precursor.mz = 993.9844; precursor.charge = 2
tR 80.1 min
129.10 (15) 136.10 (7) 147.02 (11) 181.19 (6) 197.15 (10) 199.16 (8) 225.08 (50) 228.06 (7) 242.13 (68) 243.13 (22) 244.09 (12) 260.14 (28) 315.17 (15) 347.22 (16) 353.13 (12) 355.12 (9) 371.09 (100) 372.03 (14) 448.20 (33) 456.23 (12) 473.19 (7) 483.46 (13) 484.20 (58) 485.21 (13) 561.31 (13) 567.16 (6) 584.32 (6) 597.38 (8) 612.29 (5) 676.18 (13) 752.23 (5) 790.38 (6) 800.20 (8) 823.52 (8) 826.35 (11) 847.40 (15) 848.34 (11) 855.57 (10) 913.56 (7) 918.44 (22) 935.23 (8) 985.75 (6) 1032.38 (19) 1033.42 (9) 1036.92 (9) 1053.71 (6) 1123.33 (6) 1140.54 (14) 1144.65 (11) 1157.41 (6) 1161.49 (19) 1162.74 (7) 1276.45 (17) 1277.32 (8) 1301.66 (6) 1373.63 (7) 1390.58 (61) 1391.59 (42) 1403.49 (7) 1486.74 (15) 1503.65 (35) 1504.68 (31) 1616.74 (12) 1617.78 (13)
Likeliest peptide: (+42.01)-SLQIINDENAGNDITAEK, moderate or (+42.01)-SLQLINDENAGNDITAEK, very low
Neutral mass: 1985.954 Da
Peak identities (best match):
129.10 (15) [y1-H2O] 136.10 (7) [unassigned] 147.02 (11) [y1] 181.19 (6) [unassigned] 197.15 (10) [unassigned] 199.16 (8) [unassigned] 225.08 (50) [b2-H2O] 228.06 (7) [unassigned] 242.13 (68) [unassigned] 243.13 (22) [b2] 244.09 (12) [unassigned] 260.14 (28) [unassigned] 315.17 (15) [unassigned] 347.22 (16) [y3] 353.13 (12) [b3-H2O] 355.12 (9) [unassigned] 371.09 (100) [b3] 372.03 (14) [b3 M+1] 448.20 (33) [y4] 456.23 (12) [a4] 473.19 (7) [unassigned] 483.46 (13) [unassigned] 484.20 (58) [b4] 485.21 (13) [b4 M+1] 561.31 (13) [y5] 567.16 (6) [unassigned] 584.32 (6) [unassigned] 597.38 (8) [b5] 612.29 (5) [unassigned] 676.18 (13) [y6] 752.23 (5) [y14^2] 790.38 (6) [y7] 800.20 (8) [unassigned] 823.52 (8) [unassigned] 826.35 (11) [b7] 847.40 (15) [y8] 848.34 (11) [unassigned] 855.57 (10) [unassigned] 913.56 (7) [unassigned] 918.44 (22) [y9] 935.23 (8) [unassigned] 985.75 (6) [unassigned] 1032.38 (19) [y10] 1033.42 (9) [y10 M+1] 1036.92 (9) [unassigned] 1053.71 (6) [unassigned] 1123.33 (6) [unassigned] 1140.54 (14) [b10] 1144.65 (11) [unassigned] 1157.41 (6) [unassigned] 1161.49 (19) [y11] 1162.74 (7) [unassigned] 1276.45 (17) [y12] 1277.32 (8) [y12 M+1] 1301.66 (6) [unassigned] 1373.63 (7) [y13-NH3] 1390.58 (61) [y13] 1391.59 (42) [y13 M+1] 1403.49 (7) [unassigned] 1486.74 (15) [unassigned] 1503.65 (35) [y14] 1504.68 (31) [y14 M+1] 1616.74 (12) [y15] 1617.78 (13) [y15 M+1]

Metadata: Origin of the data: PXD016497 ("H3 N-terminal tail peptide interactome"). The sample material stems from Xenopus laevis. Sample details: material: egg extract; extract: biotinylated H3.3 N-terminal tail peptide pull-down, streptavidin beads. Proteins were digested with trypsin. Precursors were fragmented using HCD; instrument: Orbitrap Fusion. Expect fragment mass errors of up to 0.5 m/z.